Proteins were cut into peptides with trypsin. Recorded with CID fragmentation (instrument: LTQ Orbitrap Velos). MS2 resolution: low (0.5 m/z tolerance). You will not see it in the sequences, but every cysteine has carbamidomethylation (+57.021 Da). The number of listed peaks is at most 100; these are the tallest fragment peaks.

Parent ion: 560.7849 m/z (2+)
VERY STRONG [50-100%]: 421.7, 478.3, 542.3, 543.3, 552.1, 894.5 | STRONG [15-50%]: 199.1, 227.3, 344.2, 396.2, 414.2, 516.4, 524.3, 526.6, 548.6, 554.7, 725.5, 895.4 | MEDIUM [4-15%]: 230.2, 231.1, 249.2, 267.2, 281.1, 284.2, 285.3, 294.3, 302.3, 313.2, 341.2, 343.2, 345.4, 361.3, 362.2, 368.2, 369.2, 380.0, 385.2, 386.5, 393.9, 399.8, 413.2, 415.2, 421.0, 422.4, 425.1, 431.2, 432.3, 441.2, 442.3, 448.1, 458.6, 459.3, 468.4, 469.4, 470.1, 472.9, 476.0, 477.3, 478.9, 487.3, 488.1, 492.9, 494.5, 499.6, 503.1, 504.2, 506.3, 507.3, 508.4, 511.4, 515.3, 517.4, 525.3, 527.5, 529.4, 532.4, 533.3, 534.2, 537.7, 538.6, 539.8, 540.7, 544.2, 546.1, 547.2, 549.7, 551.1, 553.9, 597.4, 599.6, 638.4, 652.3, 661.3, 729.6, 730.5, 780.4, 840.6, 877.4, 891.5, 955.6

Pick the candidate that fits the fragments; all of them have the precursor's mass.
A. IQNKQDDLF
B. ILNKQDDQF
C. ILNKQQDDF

Select C (ILNKQQDDF).

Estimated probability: 99%
Identified fragments:
227.3: b2+
281.1: y2+
313.2: a3+
341.2: b3+
396.2: y3+
469.4: b4+
478.3: b8++
506.3: y4-H2O+
524.3: y4+
552.1: precursor-H2O++
597.4: b5+
652.3: y5+
725.5: b6+
780.4: y6+
840.6: b7+
877.4: y7-NH3+
894.5: y7+
895.4: y7+ isotope
955.6: b8+